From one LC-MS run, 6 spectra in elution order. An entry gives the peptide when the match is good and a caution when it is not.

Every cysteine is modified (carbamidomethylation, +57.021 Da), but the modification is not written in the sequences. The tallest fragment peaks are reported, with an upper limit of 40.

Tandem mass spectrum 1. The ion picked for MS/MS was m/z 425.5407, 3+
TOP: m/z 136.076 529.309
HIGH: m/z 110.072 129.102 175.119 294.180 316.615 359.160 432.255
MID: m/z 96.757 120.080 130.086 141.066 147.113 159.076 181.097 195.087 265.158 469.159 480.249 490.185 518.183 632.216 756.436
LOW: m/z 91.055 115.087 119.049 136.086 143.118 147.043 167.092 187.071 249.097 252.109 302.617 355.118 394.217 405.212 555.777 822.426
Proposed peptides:
  YCGHNLPGTVR with an M+1 precursor, secure, 99%
Marked peaks: 136.076 (imm(Y)), 529.309 (y5), 110.072 (imm(H)), 432.255 (y4), 316.615 (b5^2+), 175.119 (y1), 141.066 (int. GT-H2O), 265.158 (y5^2+), 195.087 (int. GH), 159.076 (int. GT), 490.185 (a4), 518.183 (b4), 756.436 (y7), 469.159 (int. CGHN), 555.777 (y10^2+), 167.092 (int. GH-CO), 252.109 (int. HN), 355.118 (int. CGH)

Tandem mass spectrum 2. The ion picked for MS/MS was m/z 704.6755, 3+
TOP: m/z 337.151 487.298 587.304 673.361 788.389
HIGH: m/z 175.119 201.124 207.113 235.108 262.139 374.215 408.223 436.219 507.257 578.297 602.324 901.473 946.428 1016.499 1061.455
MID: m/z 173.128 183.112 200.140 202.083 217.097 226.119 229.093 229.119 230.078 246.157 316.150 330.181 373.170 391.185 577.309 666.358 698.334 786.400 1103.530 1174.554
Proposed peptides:
  QPQVAAAGGGGNSDLDADLQAR with an M+1 precursor, secure, 98%
Marked peaks: 788.389 (y7), 673.361 (y6), 487.298 (y4), 337.151 (b3-NH3), 901.473 (y8), 436.219 (b4-NH3), 602.324 (y5), 507.257 (b5-NH3), 1016.499 (y9), 201.124 (int. DL-CO), 175.119 (y1), 374.215 (y3), 578.297 (b6-NH3), 698.334 (parent-H2O^3+), 246.157 (y2), 1103.530 (y10), 577.309 (b6-H2O), 229.119 (int. DL), 226.119 (b2), 229.093 (int. GGN), 666.358 (b7), 202.083 (int. NS), 316.150 (int. SDL)

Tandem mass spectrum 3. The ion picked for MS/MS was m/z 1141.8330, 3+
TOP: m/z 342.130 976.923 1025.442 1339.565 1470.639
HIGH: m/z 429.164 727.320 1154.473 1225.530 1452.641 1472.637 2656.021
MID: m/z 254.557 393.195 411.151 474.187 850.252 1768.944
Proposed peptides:
  GTNFDEAVDHIDGVPDESALNAEGYEDEVDAK with an M+2 precursor, uncertain, 60%
Marked peaks: 1470.639 (b14), 976.923 (b19-NH3^2+), 342.130 (int. PDE), 1025.442 (y9), 1339.565 (y12), 1225.530 (y11), 1154.473 (y10), 1452.641 (y13), 727.320 (b14-NH3^2+)

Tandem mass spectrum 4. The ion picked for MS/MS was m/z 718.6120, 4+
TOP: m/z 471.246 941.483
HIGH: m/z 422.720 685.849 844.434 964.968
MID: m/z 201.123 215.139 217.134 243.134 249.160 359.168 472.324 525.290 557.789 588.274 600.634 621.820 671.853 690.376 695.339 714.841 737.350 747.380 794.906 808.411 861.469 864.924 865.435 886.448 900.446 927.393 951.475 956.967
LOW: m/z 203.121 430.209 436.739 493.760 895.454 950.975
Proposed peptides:
  RRPDFTVNQQQPFNAEPPCDALIR with an M+2 precursor, secure, 99%
Marked peaks: 471.246 (y8^2+), 941.483 (y8), 685.849 (b11^2+), 964.968 (b16^2+), 844.434 (y7), 422.720 (y7^2+), 600.634 (b15^3+), 359.168 (int. PFN), 472.324 (y4), 525.290 (b4), 201.123 (int. TV), 621.820 (b10^2+), 900.446 (b15^2+), 747.380 (y6), 557.789 (b9^2+), 864.924 (b14^2+), 430.209 (int. PFNA), 493.760 (b8^2+), 436.739 (b7^2+)

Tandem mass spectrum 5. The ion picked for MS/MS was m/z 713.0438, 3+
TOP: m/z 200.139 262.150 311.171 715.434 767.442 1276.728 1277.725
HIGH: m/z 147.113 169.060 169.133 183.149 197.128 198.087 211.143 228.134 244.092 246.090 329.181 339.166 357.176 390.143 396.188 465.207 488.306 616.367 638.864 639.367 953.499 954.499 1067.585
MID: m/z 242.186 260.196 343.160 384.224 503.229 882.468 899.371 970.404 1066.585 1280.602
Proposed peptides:
  EGGLGSMNIPILADPTHTLAK with an M+2 precursor, probable, 85%
Marked peaks: 1277.725 (y12 M+1), 1276.728 (y12), 767.442 (y7), 200.139 (y2-H2O), 639.367 (y12^2+ M+1), 244.092 (b3), 169.060 (b2-H2O), 954.499 (y9 M+1), 638.864 (y12^2+), 953.499 (y9), 147.113 (y1), 357.176 (b4), 1067.585 (y10 M+1), 228.134 (int. GGL), 339.166 (b4-H2O), 396.188 (b5-H2O), 390.143 (int. GSMN), 329.181 (a4), 1066.585 (y10), 882.468 (y8), 384.224 (y7^2+)

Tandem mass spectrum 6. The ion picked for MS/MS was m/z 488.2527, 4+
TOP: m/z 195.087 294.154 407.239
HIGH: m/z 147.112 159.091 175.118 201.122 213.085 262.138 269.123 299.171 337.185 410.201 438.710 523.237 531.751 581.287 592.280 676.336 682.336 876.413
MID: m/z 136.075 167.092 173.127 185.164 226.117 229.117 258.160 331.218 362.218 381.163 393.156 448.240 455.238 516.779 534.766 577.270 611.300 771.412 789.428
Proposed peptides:
  GHVLPN(+0.98)GLVWGHAYSVDK, probable, 90%
Marked peaks: 294.154 (b3), 195.087 (b2), 407.239 (b4), 531.751 (y9^2+), 410.201 (y7^2+), 159.091 (imm(W)), 147.112 (y1), 676.336 (b7), 876.413 (y8), 262.138 (y2), 682.336 (y6), 523.237 (y9-NH3^2+), 438.710 (y8^2+), 581.287 (y10^2+), 213.085 (int. PN(+0.98)), 611.300 (y5), 136.075 (imm(Y)), 789.428 (b8), 381.163 (int. WGH), 771.412 (b8-H2O), 167.092 (a2), 448.240 (y4)

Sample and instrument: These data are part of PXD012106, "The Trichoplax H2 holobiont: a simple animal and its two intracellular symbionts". Source organism: Trichoplax sp. H2. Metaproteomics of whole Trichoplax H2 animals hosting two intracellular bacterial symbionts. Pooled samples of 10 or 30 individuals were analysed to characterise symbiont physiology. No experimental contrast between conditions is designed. The sample: material: whole animals. The peptides come from proteins digested with trypsin. Precursors were fragmented using HCD; instrument: Q Exactive.